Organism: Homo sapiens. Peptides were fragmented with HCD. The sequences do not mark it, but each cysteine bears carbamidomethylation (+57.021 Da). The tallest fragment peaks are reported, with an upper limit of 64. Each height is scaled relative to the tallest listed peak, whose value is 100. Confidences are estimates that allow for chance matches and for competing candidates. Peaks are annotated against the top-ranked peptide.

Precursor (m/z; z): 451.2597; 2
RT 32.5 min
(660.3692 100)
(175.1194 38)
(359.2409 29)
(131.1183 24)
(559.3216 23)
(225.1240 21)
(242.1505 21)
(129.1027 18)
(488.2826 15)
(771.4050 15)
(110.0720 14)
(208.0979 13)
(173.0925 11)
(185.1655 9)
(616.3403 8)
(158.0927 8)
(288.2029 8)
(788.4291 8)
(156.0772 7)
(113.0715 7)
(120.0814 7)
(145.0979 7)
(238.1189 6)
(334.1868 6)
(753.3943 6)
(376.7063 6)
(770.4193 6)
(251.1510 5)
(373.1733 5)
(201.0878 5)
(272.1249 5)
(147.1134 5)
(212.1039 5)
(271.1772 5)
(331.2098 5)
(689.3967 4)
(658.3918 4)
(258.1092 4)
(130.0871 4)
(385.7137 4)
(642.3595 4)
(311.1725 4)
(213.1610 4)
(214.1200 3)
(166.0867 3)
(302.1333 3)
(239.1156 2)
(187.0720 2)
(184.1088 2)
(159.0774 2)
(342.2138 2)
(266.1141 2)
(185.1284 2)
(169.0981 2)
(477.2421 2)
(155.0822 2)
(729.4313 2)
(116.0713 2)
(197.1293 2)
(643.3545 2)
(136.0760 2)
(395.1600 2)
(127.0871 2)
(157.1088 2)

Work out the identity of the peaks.
internal TA-CO at 145.0979 | internal TA-H2O at 155.0822 | y1-H2O at 157.1088 | y1-NH3 at 158.0927 | internal TA at 173.0925 | y1 at 175.1194 | internal AL at 185.1284 | internal AE at 201.0878 | b2-NH3 at 225.1240 | b2 at 242.1505 | y2-NH3 at 271.1772 | internal AEA at 272.1249 | y2 at 288.2029 | internal TAE at 302.1333 | y3-NH3 at 342.2138 | y3 at 359.2409 | internal TAEA at 373.1733 | y7-H2O++ at 385.7137 | y4 at 488.2826 | y5 at 559.3216 | y6-H2O at 642.3595 | y6 at 660.3692 | y7-H2O at 770.4193 | y7-NH3 at 771.4050 | y7 at 788.4291

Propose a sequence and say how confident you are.
IQTAEALR - 99%